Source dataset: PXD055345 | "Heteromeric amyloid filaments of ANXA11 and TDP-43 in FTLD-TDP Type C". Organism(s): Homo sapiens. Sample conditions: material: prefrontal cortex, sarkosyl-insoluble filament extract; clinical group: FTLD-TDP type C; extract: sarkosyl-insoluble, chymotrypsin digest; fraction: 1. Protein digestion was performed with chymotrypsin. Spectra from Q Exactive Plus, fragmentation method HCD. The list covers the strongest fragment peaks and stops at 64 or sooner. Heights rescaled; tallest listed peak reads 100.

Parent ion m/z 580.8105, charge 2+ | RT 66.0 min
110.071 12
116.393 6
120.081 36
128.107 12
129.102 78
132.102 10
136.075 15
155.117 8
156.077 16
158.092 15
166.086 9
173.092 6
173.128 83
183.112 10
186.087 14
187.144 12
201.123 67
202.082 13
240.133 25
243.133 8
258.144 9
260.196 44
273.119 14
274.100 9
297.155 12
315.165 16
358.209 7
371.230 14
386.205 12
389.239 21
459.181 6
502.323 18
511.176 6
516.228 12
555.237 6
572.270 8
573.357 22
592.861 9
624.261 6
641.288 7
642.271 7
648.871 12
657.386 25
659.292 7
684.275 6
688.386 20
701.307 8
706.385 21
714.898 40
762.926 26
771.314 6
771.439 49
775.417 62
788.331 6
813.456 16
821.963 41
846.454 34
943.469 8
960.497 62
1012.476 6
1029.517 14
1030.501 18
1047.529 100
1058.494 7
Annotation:
132.102	y1
158.092	int NA-28
173.128	a2
183.112	b2-18
186.087	int NA
201.123	b2
202.082	int SN
240.133	int EK-18
243.133	int LE
258.144	int EK
260.196	y2
273.119	int SNA
274.100	int ASD
297.155	b3-18
315.165	b3
358.209	a4
371.230	y3-18
386.205	b4
389.239	y3
502.323	y4
573.357	y5
641.288	b7-18
642.271	b7-17
659.292	b7
688.386	y6
775.417	y7
846.454	y8
943.469	y9-17
960.497	y9
1029.517	b10
1030.501	y10-17
1047.529	y10
Rank 1: ISNASDALEKL (near certain)
Calculated mass: 1159.6085 Da; Precursor error: -1.7 ppm; Matched intensity: 60%; From protein: Heat shock protein 75 kDa, mitochondrial (TRAP1, Q12931); Protein's organism: Homo sapiens; Precursor neutral mass: 1159.606 Da